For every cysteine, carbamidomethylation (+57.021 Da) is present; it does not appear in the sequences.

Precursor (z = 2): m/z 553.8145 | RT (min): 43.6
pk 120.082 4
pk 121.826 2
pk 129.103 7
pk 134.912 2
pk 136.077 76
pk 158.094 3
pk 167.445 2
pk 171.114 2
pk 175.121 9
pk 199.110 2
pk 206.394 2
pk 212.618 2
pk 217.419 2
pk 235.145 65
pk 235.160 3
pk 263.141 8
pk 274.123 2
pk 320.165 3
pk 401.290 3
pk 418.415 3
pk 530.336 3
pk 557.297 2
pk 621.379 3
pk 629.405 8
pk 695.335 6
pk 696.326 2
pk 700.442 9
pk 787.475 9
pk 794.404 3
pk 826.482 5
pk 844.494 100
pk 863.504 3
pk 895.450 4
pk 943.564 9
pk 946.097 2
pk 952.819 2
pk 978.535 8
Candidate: YVGSAVELLR [99%]
Chemical formula: C50H83N13O15
Calculated monoisotopic mass: 1105.6132 Da
Precursor mass error: +1.2 ppm
Matched intensity: 82%
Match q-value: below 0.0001
Measured neutral mass: 1105.614 Da
Fragment annotation:
ion	m/z
y1	175.121
y3	401.290
y4	530.336
y5	629.405
y6	700.442
y7	787.475
y8	844.494
y9	943.564
b2	263.141
b3	320.165
y1-NH3	158.094
y8-H2O	826.482
a2	235.145
AV internal	171.114
Imm-Y	136.077

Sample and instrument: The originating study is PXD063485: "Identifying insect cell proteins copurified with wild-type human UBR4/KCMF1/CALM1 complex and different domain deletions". Source organism: Trichoplusia ni. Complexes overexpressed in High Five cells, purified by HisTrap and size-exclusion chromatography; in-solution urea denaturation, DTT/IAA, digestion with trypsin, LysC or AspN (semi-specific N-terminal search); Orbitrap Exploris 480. Sample details: strain: High Five cells; material: purified recombinant human UBR4/KCMF1/CALM1 complex with copurified insect proteins; extract: HisTrap affinity and size-exclusion purification. Digestion enzyme: trypsin. These are HCD spectra acquired on Orbitrap Exploris 480.